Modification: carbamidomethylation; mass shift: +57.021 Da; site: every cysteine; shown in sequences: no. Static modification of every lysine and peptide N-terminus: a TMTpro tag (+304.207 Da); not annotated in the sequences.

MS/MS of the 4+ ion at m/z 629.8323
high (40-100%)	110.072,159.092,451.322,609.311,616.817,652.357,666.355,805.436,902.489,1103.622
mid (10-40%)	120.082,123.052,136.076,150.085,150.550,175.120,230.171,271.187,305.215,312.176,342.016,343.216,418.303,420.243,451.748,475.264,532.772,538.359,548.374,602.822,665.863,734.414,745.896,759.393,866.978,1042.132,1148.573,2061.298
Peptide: DEPFRDPAVWPPPVPAEHR
Probability correct: 99%
Formula: C110[13C]7H171N29[15N]2O31 | Matched intensity: 59% | Cleavages seen: 11 of 18 | Species: Mus musculus | Measured neutral mass: 2515.300 Da
Peak labels: 175.120 (y1) | 312.176 (y2) | 609.311 (y5) | 805.436 (y7) | 902.489 (y8) | 451.748 (y8 2+) | 420.243 (b1) | 475.264 (b5 2+) | 532.772 (b6 2+) | 616.817 (b8 2+) | 666.355 (b9 2+) | 759.393 (b10 2+) | 110.072 (imm(H)) | 120.082 (imm(F)) | 159.092 (imm(W)) | 305.215 (intact tag)

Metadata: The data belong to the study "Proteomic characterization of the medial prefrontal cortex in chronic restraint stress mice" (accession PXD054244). The sample was prepared from Mus musculus. Recorded for this sample: material: medial prefrontal cortex. The proteins had been digested by trypsin. Note that the instrument was Orbitrap Fusion Lumos.